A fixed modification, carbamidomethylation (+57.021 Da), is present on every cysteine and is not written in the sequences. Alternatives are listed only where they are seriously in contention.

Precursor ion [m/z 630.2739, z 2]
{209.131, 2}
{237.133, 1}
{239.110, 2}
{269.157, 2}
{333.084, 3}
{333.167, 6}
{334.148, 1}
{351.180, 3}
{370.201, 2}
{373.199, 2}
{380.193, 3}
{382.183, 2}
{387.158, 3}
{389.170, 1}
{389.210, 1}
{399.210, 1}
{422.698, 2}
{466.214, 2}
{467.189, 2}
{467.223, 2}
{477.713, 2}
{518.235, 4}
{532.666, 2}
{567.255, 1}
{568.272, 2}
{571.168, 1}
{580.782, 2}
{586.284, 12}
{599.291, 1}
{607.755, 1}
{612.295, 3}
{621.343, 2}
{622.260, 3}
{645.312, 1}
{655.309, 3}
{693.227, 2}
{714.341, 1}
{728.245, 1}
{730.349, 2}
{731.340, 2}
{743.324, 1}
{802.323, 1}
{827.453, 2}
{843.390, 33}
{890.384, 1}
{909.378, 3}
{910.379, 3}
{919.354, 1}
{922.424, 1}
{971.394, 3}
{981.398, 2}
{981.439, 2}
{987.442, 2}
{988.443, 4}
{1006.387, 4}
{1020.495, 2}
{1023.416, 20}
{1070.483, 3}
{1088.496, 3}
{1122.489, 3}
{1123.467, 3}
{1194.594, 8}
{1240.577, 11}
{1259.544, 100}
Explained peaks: 518.24 (y(4)), 909.38 (y(7)), 1023.42 (y(8)), 1122.49 (y(9)), 237.13 (b(2)), 351.18 (b(3)), 971.39 (b(8)), 1006.39 (y(8)-NH3), 333.17 (b(3)-H2O), 334.15 (b(3)-NH3), 1259.54 (precursor)
Interpretation: HVNFEDNDNR
Certainty: 99%
Runners-up: none in contention
Modifications: none | Chemical formula: C51H74N18O20 | Theoretical neutral mass: 1258.5327 Da | Error: +0.5 ppm | Explained intensity: 48% | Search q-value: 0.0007 | Neutral mass: 1258.533 Da

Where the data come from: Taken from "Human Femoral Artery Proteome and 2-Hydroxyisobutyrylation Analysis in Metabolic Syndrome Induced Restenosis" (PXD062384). The sample was obtained from Homo sapiens. Proteolysis was carried out with trypsin. The experiment used timsTOF Pro as its mass spectrometer. Fragment m/z values are singly charged equivalents where a charge could be assigned, and as recorded otherwise.